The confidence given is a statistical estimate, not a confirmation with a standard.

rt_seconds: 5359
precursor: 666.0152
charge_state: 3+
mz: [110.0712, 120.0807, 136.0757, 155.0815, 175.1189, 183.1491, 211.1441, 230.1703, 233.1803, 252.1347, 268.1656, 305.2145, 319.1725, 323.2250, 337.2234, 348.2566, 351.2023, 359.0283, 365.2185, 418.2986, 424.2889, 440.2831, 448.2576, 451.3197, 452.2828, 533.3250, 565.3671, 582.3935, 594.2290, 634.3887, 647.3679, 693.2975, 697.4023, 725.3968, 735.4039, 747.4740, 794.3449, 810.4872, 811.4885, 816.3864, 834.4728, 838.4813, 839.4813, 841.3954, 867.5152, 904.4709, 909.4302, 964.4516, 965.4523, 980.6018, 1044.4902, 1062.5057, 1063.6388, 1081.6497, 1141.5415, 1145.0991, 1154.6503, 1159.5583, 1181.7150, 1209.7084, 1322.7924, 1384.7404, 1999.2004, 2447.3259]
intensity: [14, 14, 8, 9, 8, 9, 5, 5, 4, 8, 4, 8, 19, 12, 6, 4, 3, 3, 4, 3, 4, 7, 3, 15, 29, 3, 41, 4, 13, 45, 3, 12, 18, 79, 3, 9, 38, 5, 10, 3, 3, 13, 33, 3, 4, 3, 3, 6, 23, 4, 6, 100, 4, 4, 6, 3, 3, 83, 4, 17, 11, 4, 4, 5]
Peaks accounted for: y1 +R at 175.1189 | y3 +SG at 319.1725 | y5 +C[Carbamidomethyl]D at 594.2290 | y6 +V at 693.2975 | y7 +T at 794.3449 | y9 +GI at 964.4516 | b1 +[TMTpro]-F at 452.2828 | b2 +L at 565.3671 | b3 +C[Carbamidomethyl] at 725.3968 | b4 +L at 838.4813 | a1 at 424.2889 | a3 at 697.4023 | a4 at 810.4872 | PPG internal at 252.1347 | PGI internal at 268.1656 | LPPG internal at 365.2185 | imm. F at 120.0807 | intact tag at 305.2145
Candidate sequences:
* [TMTpro]-FLC[Carbamidomethyl]LPPGITVC[Carbamidomethyl]DSGR: 0.99
Modified residues: a TMTpro tag on the N-terminus, carbamidomethylation on C3 and carbamidomethylation on C11; Calculated monoisotopic mass: 1995.0242 Da; Error: -0.2 ppm; Share of listed intensity explained: 38%; Bond coverage: 10 of 14; Source protein: Vacuolar protein sorting-associated protein 11 homolog (Vps11, D3ZTB4); Residues: 42-56; Residues the ladder does not order: G7-I8, C11-D12, S13-G14

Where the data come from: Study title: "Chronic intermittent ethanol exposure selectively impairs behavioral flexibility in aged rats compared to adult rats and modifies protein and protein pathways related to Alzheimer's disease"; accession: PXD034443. Origin (species): Rattus norvegicus. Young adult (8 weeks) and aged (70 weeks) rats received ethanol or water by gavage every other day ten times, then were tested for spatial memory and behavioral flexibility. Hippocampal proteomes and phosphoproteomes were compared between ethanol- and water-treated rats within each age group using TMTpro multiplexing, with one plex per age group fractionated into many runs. Conditions of this sample: material: hippocampus; time: aged (70 weeks old at start); tmt mix: ethanol gavage and water gavage rats; fraction: 5. Digestion of the proteins employed trypsin. Instrument = Q Exactive HF.